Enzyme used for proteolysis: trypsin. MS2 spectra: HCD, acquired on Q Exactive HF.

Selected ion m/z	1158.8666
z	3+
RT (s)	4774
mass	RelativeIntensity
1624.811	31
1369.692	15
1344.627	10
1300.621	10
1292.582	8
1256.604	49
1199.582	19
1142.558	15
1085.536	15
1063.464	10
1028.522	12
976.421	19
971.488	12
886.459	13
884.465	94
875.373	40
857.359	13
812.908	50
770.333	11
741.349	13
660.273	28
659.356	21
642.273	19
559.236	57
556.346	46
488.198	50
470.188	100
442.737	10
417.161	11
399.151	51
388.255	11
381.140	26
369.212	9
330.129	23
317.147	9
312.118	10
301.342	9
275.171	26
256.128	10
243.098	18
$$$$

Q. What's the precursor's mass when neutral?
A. A neutral mass of 3473.578 Da follows from (m/z − 1.00728) × 3.

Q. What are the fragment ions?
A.
b2	243.098
int(PSA)	256.128
y3	275.171
b3-H2O	312.118
int(TQS)	317.147
b3	330.129
int(PSAL)	369.212
y4	388.255
b4-H2O	399.151
b4	417.161
y10(2+)	442.737
b5-H2O	470.188
b5	488.198
y6	556.346
b6	559.236
b7-H2O	642.273
y7	659.356
b8-H2O	770.333
y20(2+)	812.908
b9-H2O	857.359
b9	875.373
y10	884.465
y11	971.488
y12	1028.522
y13	1085.536
y14	1142.558
y15	1199.582
y16	1256.604
y31(2+)	1300.621
y17	1369.692
y20	1624.811

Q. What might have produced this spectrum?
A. [+42.0106]-AESSAATQSPSVSSSSSGAEPSALGGGGGSPGACPALGAK (confident, 99%)

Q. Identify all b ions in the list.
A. b2, b3, b4, b5, b6 and b9.

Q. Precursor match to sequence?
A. Taking 1158.8690 as the calculated m/z, the error equals -2.1 ppm.

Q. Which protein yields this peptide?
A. Reticulon-3 (Rtn3, Q9ES97), residues 2 to 41.

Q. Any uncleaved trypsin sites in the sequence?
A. No.